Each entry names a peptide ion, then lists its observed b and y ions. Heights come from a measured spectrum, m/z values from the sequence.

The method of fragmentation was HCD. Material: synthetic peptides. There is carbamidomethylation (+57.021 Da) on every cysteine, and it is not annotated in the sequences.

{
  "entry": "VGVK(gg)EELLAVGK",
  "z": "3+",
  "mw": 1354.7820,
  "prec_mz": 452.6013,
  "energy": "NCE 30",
  "peak_list": {"147.113": [18, "y1"],"157.097": [14, "b2"],"187.624": [4, "y4++"],"204.134": [87, "y2"],"244.166": [11, "y5++"],"256.166": [5, "b3"],"303.203": [57, "y3"],"374.240": [100, "y4"],"378.698": [7, "b6++"],"435.240": [3, "b7++"],"487.324": [93, "y5"],"498.303": [8, "b4"],"550.819": [7, "y9++"],"600.408": [23, "y6"],"627.346": [12, "b5"],"628.864": [4, "y11++"],"729.451": [9, "y7"],"756.389": [44, "b6"],"858.493": [12, "y8"],"869.473": [35, "b7"],"982.557": [3, "b8"],"1053.594": [4, "b9"]}
}

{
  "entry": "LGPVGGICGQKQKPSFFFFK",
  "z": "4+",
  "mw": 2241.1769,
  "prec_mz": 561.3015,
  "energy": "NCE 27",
  "peak_list": {"147.113": [5, "y1"],"171.113": [13, "b2"],"268.166": [3, "b3"],"294.181": [3, "y2"],"367.234": [2, "b4"],"424.255": [2, "b5"],"460.239": [7, "y7++"],"550.282": [3, "y13+++"],"587.976": [3, "y14+++"],"588.318": [7, "y4"],"606.984": [10, "y15+++"],"625.991": [100, "y16+++"],"652.364": [2, "y10++"],"659.013": [39, "y17+++"],"691.364": [36, "y18+++"],"710.372": [72, "y19+++"],"744.904": [5, "y12++"],"824.919": [10, "y13++"],"881.461": [2, "y14++"],"909.972": [3, "y15++"],"919.471": [13, "y7"],"938.482": [25, "y16++"],"939.472": [15, "b10"],"988.017": [7, "y17++"]}
}

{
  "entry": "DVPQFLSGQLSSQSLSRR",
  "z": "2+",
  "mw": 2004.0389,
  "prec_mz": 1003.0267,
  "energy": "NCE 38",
  "peak_list": {"175.119": [37, "y1"],"215.103": [3, "b2"],"312.155": [3, "b3"],"440.214": [6, "b4"],"587.282": [8, "b5"],"609.831": [6, "y11++"],"653.347": [11, "y12++"],"783.423": [11, "y14++"],"847.453": [6, "y15++"],"895.979": [100, "y16++"],"920.491": [3, "y8"],"945.513": [95, "y17++"],"1033.575": [3, "y9"],"1305.687": [8, "y12"]}
}

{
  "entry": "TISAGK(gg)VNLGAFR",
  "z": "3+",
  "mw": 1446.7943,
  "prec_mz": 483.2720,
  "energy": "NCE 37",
  "peak_list": {"175.119": [37, "y1"],"215.139": [46, "b2"],"302.171": [3, "b3"],"322.187": [13, "y2"],"393.224": [12, "y3"],"450.246": [98, "y4"],"509.793": [5, "y8++"],"563.330": [42, "y5"],"677.373": [100, "y6"],"776.441": [100, "y7"],"1018.579": [5, "y8"],"1075.601": [13, "y9"],"1146.638": [2, "y10"]}
}

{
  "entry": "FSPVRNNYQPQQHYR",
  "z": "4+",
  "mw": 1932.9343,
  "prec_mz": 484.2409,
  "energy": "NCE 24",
  "peak_list": {"235.108": [16, "b2"],"338.182": [1, "y2"],"414.709": [18, "y6++"],"475.241": [5, "y3"],"501.911": [1, "y11+++"],"534.934": [4, "y12+++"],"567.285": [100, "y13+++"],"596.296": [17, "y14+++"],"603.300": [4, "y4"],"731.358": [1, "y5"],"828.411": [20, "y6"],"956.470": [1, "y7"]}
}

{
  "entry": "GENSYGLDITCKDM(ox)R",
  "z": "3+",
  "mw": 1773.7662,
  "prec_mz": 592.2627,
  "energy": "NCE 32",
  "peak_list": {"175.119": [6, "y1"],"187.071": [54, "b2"],"301.114": [8, "b3"],"322.154": [64, "y2"],"363.157": [2, "y5++"],"388.146": [8, "b4"],"413.681": [13, "y6++"],"437.181": [12, "y3"],"470.223": [21, "y7++"],"527.736": [27, "y8++"],"565.276": [11, "y4"],"584.278": [16, "y9++"],"612.789": [100, "y10++"],"694.321": [53, "y11++"],"725.307": [20, "y5"],"727.317": [1, "b13++"],"737.837": [32, "y12++"],"794.858": [26, "y13++"],"826.355": [41, "y6"],"939.439": [18, "y7"],"1054.466": [21, "y8"],"1167.550": [3, "y9"],"1224.571": [10, "y10"],"1387.634": [1, "y11"]}
}

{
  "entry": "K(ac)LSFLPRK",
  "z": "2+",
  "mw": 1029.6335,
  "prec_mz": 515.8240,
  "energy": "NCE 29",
  "peak_list": {"147.113": [4, "y1"],"284.197": [25, "b2"],"371.229": [10, "b3"],"374.229": [4, "y6++"],"400.267": [19, "y3"],"513.351": [10, "y4"],"518.297": [4, "b4"],"631.381": [1, "b5"],"660.419": [15, "y5"],"747.451": [100, "y6"],"860.535": [12, "y7"],"884.535": [2, "b7"]}
}